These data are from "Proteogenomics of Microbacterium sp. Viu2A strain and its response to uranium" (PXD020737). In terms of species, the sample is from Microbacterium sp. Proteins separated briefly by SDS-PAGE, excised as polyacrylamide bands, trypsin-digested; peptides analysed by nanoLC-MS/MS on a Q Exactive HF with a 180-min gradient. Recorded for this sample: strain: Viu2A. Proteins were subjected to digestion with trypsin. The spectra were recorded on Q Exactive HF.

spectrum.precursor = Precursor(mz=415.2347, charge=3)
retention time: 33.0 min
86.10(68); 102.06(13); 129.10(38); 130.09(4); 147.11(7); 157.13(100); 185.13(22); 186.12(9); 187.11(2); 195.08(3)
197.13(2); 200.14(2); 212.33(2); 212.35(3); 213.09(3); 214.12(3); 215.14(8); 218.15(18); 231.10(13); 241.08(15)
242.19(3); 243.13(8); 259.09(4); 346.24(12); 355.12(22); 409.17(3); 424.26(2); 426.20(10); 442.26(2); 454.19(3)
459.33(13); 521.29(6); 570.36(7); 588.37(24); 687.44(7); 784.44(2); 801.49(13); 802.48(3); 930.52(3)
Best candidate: ALEENVELKAK
Reliability: 0.99
Calculated mass: 1242.6820 Da
Precursor mass error: +0.2 ppm
Observed mass: 1242.682 Da
Ions assigned: [(86.10, "Imm-L/I"), (102.06, "Imm-E"), (129.10, "y1-H2O"), (130.09, "y1-NH3"), (147.11, "y1"), (157.13, "a2"), (185.13, "b2"), (186.12, "int NV-CO"), (200.14, "y2-H2O"), (214.12, "int NV"), (215.14, "int LE-CO"), (218.15, "y2"), (231.10, "int EE-CO"), (241.08, "int EE-H2O"), (242.19, "int LK"), (243.13, "int LE"), (259.09, "int EE"), (346.24, "y3"), (442.26, "int ELKA"), (459.33, "y4"), (521.29, "y9-H2O^2+"), (570.36, "y5-H2O"), (588.37, "y5"), (687.44, "y6"), (784.44, "y7-NH3"), (801.49, "y7"), (930.52, "y8")]